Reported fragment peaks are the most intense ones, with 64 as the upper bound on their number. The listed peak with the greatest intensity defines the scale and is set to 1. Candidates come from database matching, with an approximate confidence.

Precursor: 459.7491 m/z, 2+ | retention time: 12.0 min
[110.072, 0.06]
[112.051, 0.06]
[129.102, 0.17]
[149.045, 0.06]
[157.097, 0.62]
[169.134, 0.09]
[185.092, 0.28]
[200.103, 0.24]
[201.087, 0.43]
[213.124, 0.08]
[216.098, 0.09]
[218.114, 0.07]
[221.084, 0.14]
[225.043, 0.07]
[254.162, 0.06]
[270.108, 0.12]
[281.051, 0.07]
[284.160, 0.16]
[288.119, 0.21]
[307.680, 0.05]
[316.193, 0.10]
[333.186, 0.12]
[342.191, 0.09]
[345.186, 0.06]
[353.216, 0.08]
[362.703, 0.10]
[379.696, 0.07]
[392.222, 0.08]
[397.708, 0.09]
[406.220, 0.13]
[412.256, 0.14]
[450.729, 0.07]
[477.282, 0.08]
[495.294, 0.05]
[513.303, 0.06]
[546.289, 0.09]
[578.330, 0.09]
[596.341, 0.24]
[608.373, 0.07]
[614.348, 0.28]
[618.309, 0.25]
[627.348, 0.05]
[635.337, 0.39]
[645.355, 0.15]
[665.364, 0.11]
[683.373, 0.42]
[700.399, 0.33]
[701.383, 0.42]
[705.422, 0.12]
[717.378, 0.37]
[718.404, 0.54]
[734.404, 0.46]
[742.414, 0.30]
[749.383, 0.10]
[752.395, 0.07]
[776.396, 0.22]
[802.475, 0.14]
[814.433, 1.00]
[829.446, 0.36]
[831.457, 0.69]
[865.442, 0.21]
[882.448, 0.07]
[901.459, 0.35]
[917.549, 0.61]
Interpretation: SPVKTTSQA
Confidence in the match: 99%
Modified residues: none
Molecular formula: C38H67N11O15
Calculated monoisotopic mass: 917.4818 Da
Mass error: +2.0 ppm
Explained intensity: 58%
Bond coverage: 8 of 8
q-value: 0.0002
Source protein: Nuclear factor NF-kappa-B p105 subunit (NFKB1, P19838)
Protein positions: 893-901
Order taken from the database: none
Explained peaks: 157.097 is a2, 185.092 is b2, 200.103 is y2-H2O, 201.087 is y2-NH3, 216.098 is int. SQ, 218.114 is y2, 284.160 is b3, 288.119 is y3-NH3, 307.680 is b6++, 342.191 is b7-H2O++, 406.220 is b8-H2O++, 412.256 is b4, 495.294 is b5-H2O, 513.303 is b5, 596.341 is b6-H2O, 614.348 is b6, 618.309 is y6-NH3, 635.337 is y6, 683.373 is b7-H2O, 701.383 is b7, 717.378 is y7-NH3, 734.404 is y7, 814.433 is y8-NH3, 829.446 is b8, 831.457 is y8

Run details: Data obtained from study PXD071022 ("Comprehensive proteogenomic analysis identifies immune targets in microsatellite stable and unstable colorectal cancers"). The sample comes from Homo sapiens. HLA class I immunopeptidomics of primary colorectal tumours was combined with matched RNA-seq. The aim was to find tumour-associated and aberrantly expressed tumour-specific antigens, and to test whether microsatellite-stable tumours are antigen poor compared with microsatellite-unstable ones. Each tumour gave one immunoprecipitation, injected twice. The sample: material: primary tumor tissue (large intestine); clinical group: mucinous adenocarcinoma; extract: HLA class I peptides (W6/32 immunoprecipitation). Protease: none. Measured on Orbitrap Ascend.